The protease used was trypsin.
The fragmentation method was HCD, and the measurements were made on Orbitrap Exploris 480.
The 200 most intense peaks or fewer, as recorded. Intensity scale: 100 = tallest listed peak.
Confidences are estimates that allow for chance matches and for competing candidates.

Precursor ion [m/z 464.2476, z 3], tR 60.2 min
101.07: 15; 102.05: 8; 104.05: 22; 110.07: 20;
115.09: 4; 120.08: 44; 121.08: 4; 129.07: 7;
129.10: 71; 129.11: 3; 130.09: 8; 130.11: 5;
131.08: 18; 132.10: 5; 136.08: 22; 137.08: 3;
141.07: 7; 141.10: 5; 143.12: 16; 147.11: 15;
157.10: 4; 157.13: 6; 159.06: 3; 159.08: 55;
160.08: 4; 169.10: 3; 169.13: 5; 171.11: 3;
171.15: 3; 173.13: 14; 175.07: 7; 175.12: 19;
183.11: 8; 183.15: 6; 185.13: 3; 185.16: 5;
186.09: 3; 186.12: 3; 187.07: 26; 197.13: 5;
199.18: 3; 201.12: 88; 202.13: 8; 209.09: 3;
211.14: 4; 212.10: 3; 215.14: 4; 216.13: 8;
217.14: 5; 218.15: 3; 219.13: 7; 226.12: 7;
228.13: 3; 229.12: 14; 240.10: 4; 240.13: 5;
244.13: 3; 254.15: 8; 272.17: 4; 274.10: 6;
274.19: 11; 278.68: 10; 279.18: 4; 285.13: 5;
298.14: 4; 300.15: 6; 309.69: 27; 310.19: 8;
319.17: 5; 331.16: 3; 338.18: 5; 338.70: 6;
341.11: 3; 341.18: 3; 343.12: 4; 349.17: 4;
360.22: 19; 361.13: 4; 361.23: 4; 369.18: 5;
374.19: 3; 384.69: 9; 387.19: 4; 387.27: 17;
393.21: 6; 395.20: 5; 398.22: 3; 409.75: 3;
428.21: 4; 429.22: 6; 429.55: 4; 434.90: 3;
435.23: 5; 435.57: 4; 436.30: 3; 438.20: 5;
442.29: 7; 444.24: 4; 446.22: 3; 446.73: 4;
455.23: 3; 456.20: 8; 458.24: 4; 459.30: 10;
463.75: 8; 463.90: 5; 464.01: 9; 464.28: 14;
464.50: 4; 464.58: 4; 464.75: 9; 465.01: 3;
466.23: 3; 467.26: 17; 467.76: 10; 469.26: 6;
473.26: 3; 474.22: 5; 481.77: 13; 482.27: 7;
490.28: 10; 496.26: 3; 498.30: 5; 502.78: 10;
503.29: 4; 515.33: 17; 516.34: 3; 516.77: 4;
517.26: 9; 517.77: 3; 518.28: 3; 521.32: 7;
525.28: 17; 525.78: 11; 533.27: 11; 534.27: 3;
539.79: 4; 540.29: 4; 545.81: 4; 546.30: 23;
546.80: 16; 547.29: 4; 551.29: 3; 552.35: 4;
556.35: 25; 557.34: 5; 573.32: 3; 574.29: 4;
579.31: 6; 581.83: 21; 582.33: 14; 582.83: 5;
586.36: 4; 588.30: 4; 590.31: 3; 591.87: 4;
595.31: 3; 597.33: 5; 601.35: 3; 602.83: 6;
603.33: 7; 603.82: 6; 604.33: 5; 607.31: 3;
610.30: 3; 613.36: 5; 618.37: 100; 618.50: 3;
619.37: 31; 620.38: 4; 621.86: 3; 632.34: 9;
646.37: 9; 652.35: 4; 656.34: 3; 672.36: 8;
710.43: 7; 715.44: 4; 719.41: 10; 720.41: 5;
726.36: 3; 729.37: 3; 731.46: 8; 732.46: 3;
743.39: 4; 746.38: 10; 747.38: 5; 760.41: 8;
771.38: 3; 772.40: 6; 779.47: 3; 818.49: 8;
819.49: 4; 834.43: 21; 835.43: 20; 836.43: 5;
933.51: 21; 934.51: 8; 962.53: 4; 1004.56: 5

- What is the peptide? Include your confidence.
  DAISAN(+0.98)SIPAFRK (0.99)

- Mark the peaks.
  147.11	y1
521.32	y4
618.37	y5
309.69	y5++
731.46	y6
818.49	y7
409.75	y7++
933.51	y8
467.26	y8++
1004.56	y9
502.78	y9++
546.30	y10++
602.83	y11++
187.07	b2
300.15	b3
387.19	b4
129.10	y1-H2O
130.09	y1-NH3
369.18	b4-H2O
159.08	a2
274.10	SAN(+0.98) internal
361.13	SAN(+0.98)S internal
120.08	Imm-F
129.11	Imm-R
121.08	Imm-F M+1
130.11	y1-H2O M+1
160.08	a2 M+1
467.76	y8++ M+1
503.29	y9++ M+1
546.80	y10++ M+1
603.33	y11++ M+1
619.37	y5 M+1
620.38	y5 M+2
819.49	y7 M+1
934.51	y8 M+1